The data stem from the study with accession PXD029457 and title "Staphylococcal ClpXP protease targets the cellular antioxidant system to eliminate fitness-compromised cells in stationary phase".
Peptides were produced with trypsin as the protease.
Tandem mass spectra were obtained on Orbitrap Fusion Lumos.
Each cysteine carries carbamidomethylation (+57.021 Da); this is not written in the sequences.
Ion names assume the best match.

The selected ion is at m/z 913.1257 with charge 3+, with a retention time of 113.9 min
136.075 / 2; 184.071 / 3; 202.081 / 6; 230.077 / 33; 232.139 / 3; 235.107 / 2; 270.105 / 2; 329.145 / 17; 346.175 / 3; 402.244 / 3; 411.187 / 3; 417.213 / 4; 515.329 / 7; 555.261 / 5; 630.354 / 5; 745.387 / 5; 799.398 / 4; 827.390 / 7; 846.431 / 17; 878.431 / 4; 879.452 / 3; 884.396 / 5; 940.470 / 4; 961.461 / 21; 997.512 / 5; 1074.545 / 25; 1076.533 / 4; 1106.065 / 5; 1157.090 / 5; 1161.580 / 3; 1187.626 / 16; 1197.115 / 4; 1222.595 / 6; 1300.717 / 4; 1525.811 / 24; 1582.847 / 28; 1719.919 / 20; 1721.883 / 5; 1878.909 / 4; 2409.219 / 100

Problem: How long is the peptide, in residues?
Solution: It contains 24 residues.

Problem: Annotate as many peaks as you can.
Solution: y2 = 232.139, y3 = 402.244, y4 = 515.329, y5 = 630.354, y6 = 745.387, y7 = 846.431, y8 = 961.461, y9 = 1074.545, y10 = 1187.626, y11 = 1300.717, y13 = 1525.811, y14 = 1582.847, y15 = 1719.919, y16++ = 940.470, y19++ = 1106.065, y21 = 2409.219, b2 = 230.077, b3 = 329.145, a2 = 202.081, PTF internal = 346.175, PTFA internal = 417.213

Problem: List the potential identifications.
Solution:
1. NDVPTFAICHGPQILIDTDDLK[Acetyl]GR: 90%

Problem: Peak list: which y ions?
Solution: y2, y3, y4, y5, y6, y7, y8, y9, y10, y11, y13, y14, y15, y16, y19 and y21.